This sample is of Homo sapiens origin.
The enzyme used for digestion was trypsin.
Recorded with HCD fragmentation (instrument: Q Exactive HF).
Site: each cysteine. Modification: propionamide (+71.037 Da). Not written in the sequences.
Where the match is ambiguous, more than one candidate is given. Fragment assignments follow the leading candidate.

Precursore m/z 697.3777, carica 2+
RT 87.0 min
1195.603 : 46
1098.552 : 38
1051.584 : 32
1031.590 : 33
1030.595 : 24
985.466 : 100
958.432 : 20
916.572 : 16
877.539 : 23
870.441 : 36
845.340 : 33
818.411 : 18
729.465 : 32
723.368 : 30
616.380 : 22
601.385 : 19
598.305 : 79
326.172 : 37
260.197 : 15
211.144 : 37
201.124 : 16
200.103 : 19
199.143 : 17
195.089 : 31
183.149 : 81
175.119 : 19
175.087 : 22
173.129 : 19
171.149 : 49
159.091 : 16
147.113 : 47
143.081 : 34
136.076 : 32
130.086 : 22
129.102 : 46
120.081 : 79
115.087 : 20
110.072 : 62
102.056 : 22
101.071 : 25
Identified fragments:
985.47,y(9)
183.15,int PL-CO
598.31,y(11) 2+
120.08,imm. F
171.15,a(2)
147.11,y(1)
129.10,y(1)-H2O
1195.60,y(11)
1098.55,y(10)
326.17,int PLD
211.14,int PL
870.44,y(8)
723.37,y(7)
130.09,y(1)-NH3
199.14,b(2)
201.12,y(2)-NH3
Sequence: VVPLDFSMSSLAK - 0.99
Monoisotopic mass: 1392.7323 Da
Intensity explained: 56%
Bond coverage: 6 of 12
Protein: Mismatch repair endonuclease PMS2 (PMS2, P54278)
Species: Homo sapiens
Measured neutral mass: 1392.741 Da
Residues the ladder does not order: S7-A12